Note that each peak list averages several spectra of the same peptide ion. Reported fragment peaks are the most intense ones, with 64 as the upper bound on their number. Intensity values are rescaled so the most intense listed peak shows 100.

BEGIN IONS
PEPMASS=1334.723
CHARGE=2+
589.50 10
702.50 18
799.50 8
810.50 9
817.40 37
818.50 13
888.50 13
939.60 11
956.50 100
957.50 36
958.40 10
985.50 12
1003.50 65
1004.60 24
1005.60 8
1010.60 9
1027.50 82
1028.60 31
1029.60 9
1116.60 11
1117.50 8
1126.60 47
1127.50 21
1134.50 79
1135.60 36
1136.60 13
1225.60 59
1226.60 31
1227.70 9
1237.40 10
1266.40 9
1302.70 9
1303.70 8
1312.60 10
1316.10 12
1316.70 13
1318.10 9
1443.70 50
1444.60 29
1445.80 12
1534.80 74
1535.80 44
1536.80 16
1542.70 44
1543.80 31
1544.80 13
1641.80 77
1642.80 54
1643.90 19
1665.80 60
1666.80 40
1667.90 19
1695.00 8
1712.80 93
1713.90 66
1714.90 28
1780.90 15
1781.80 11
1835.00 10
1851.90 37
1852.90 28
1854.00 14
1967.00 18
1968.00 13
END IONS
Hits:
1) HGPLALIDADMPVIVVAPNNELLEK (confidence 99%)
Matched intensity: 84%
Cleavages seen: 10 of 24
Organism: Escherichia coli
Order not shown by the fragments: G2-I7, P12-I14, P18-K25
Peaks accounted for: 702.50 [b_7]; 799.50 [b_8-H2O]; 817.40 [b_8]; 818.50 [b_8 M+1]; 888.50 [b_9]; 956.50 [y_8]; 957.50 [y_8 M+1]; 985.50 [b_10-H2O]; 1003.50 [b_10]; 1004.60 [b_10 M+1]; 1027.50 [y_9]; 1028.60 [y_9 M+1]; 1116.60 [b_11-H2O]; 1126.60 [y_10]; 1127.50 [y_10 M+1]; 1134.50 [b_11]; 1135.60 [b_11 M+1]; 1225.60 [y_11]; 1226.60 [y_11 M+1]; 1266.40 [y_24 2+]; 1312.60 [b_13-H2O]; 1443.70 [b_14]; 1444.60 [b_14 M+1]; 1534.80 [y_14]; 1535.80 [y_14 M+1]; 1542.70 [b_15]; 1543.80 [b_15 M+1]; 1641.80 [b_16]; 1642.80 [b_16 M+1]; 1665.80 [y_15]; 1666.80 [y_15 M+1]; 1712.80 [b_17]; 1713.90 [b_17 M+1]; 1780.90 [y_16]; 1781.80 [y_16 M+1]; 1851.90 [y_17]; 1852.90 [y_17 M+1]; 1967.00 [y_18]; 1968.00 [y_18 M+1]

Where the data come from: This sample is of Escherichia coli origin. Fragmentation by CID. Low-resolution MS/MS; allow 0.5 m/z on fragment masses.